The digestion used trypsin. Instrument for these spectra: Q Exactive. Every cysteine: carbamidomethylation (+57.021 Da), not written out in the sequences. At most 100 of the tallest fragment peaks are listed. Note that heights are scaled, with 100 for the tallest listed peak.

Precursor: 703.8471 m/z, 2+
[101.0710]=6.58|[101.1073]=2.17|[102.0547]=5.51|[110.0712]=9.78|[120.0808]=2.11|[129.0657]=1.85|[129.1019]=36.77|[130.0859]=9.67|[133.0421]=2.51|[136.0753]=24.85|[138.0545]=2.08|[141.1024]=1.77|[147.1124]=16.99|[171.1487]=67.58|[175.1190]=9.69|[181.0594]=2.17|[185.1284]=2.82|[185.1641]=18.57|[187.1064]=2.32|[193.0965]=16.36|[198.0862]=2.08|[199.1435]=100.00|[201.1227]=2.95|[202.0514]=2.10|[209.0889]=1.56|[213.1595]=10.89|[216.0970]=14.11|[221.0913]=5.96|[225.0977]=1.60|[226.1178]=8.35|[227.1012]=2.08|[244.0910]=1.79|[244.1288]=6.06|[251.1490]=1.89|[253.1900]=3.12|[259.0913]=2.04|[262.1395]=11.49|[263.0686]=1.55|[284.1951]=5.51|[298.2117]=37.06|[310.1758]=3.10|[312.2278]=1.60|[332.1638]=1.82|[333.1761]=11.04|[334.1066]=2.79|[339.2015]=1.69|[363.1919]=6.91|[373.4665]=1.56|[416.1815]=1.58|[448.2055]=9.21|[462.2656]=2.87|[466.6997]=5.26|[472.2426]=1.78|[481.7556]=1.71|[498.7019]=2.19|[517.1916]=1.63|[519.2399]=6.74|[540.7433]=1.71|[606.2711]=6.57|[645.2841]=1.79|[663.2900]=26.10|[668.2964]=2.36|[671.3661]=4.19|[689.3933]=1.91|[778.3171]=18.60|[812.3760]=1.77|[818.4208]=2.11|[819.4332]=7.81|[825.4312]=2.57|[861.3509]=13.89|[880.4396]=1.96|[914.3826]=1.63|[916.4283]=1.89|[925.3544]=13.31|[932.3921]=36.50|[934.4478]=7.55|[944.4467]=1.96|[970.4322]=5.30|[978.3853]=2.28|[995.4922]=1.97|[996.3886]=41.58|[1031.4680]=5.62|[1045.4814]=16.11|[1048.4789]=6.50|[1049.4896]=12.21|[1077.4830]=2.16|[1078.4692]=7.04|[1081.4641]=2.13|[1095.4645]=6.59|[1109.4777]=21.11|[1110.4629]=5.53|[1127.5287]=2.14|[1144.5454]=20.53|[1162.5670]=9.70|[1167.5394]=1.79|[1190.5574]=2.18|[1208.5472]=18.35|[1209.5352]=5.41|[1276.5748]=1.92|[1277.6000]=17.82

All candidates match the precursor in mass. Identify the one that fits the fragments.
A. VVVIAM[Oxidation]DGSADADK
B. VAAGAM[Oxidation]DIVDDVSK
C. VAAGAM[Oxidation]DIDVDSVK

VVVIAM[Oxidation]DGSADADK, option A.

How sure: high, 99%
Explained peaks:
b2: 199.1435
a2: 171.1487
y10: 996.3886
b3: 298.2117
y1-H2O: 129.1019
y10-CH4SO: 932.3921
y7: 663.2900
y11: 1109.4777
y12-CH4SO: 1144.5454
y8: 778.3171
internal VI-CO: 185.1641
y12: 1208.5472
y1: 147.1124
y11-CH4SO: 1045.4814
internal GSA: 216.0970
y9-CH4SO: 861.3509
y9: 925.3544
y2: 262.1395
y3: 333.1761
internal VI: 213.1595
y1-NH3: 130.0859
y4: 448.2055
y5: 519.2399
y6: 606.2711
y2-H2O: 244.1288
internal VIA: 284.1951
y10-CH4SO++: 466.6997
internal IA: 185.1284
internal AM[Oxidation]D: 334.1066
y10-H2O: 978.3853
y10++: 498.7019
imm. K: 101.1073
b12-H2O: 1127.5287
internal GSA-H2O: 198.0862
internal IAM[Oxidation]: 332.1638
y7-H2O: 645.2841
internal VVI: 312.2278
internal M[Oxidation]D: 263.0686